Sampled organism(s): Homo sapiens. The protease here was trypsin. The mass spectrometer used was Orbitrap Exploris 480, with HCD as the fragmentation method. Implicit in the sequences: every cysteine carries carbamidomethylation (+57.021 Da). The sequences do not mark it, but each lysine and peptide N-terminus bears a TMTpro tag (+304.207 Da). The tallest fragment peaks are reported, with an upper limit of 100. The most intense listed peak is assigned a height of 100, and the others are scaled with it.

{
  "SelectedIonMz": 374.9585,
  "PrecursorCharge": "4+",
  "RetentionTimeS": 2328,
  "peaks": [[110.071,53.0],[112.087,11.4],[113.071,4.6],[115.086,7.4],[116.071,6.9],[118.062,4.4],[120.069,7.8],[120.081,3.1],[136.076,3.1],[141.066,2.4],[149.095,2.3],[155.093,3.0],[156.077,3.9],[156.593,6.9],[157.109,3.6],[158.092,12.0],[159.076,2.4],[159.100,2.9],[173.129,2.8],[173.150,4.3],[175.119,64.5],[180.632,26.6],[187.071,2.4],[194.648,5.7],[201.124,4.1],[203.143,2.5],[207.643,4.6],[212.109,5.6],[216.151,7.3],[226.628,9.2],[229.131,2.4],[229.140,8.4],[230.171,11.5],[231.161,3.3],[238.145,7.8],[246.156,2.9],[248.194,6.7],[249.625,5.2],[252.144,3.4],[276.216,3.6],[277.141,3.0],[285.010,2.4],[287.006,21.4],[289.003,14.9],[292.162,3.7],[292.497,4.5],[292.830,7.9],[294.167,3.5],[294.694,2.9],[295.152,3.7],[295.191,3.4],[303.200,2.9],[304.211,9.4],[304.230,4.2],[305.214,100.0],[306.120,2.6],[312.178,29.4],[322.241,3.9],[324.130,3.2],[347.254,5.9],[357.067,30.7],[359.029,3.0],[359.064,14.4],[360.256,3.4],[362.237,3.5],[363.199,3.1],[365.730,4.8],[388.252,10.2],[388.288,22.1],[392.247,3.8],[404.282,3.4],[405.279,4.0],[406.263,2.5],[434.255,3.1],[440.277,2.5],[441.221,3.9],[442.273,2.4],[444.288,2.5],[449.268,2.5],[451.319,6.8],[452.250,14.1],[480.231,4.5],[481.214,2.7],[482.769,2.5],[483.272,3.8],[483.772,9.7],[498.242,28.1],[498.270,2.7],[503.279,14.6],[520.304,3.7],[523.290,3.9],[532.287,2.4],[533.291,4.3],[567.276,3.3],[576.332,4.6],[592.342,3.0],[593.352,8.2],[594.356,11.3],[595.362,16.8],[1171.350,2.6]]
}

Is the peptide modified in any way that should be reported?
Yes; oxidation on M1.

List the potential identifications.
  M(ox)DKGEHR (99%)

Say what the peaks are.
[(110.071, "H immonium"), (112.087, "R-NH3 immonium"), (156.593, "y(2)^2"), (157.109, "y(1)-H2O"), (158.092, "y(1)-NH3"), (175.119, "y(1)"), (212.109, "y(3)-H2O^2"), (249.625, "y(4)^2"), (294.167, "y(2)-H2O"), (295.152, "y(2)-NH3"), (305.214, "whole tag"), (306.120, "int GEH-H2O"), (312.178, "y(2)"), (324.130, "int GEH"), (441.221, "y(3)"), (452.250, "b(1)"), (480.231, "y(4)-H2O"), (481.214, "y(4)-NH3"), (498.242, "y(4)"), (503.279, "b(2)-CH4SO"), (523.290, "y(6)^2"), (567.276, "b(2)")]